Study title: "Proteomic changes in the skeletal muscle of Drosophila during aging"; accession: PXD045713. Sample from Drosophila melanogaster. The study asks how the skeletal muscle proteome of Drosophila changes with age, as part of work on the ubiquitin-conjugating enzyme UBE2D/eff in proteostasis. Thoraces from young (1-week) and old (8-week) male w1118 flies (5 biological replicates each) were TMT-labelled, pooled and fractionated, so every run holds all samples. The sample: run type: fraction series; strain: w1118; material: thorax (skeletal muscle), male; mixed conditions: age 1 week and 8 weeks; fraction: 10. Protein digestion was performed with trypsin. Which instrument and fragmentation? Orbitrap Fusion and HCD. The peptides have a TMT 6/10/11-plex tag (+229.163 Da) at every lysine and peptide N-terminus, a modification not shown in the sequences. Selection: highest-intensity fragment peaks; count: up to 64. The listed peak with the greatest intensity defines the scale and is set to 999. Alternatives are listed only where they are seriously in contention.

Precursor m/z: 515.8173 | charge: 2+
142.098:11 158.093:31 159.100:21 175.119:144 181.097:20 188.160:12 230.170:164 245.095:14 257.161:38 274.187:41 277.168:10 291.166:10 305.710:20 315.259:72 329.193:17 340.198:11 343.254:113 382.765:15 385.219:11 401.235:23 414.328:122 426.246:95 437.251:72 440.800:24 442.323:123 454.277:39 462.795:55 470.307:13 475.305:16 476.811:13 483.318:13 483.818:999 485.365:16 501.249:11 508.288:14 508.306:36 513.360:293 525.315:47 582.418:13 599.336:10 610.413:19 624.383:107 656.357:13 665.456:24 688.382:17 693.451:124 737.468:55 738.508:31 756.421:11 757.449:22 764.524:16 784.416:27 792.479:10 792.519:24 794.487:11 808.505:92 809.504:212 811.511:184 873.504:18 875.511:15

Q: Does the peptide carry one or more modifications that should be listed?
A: Yes - oxidation on M5.

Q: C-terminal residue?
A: It is arginine (R).

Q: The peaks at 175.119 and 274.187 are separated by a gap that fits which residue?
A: The spacing comes out at 99.068. That corresponds to valine (V), residue mass 99.068.

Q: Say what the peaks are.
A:
158.093: y1-NH3
175.119: y1
230.170: cleaved tag
257.161: y2-NH3
274.187: y2
315.259: a1
343.254: b1
414.328: a2
442.323: b2
454.277: y4-CH4SO
483.818: prec-CH4SO^2
485.365: a3
501.249: y4-NH3
513.360: b3
525.315: y5-CH4SO
582.418: a4
610.413: b4
624.383: y6-CH4SO
688.382: y6
693.451: b5-CH4SO
757.449: b5
792.519: b6-CH4SO

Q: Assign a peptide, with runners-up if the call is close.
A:
* LVAPM(ox)VR | 0.99

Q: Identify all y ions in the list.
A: y1, y2 and y6.

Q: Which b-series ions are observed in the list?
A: b1, b2, b3, b4 and b5.

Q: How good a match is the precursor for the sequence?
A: The theoretical m/z is 515.8177, which gives an error of -0.7 ppm.

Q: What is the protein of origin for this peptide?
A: NADH-ubiquinone oxidoreductase 75 kDa subunit, mitochondrial (ND-75, Q94511), residues 316 to 322; number of other genes with the same peptide: 1.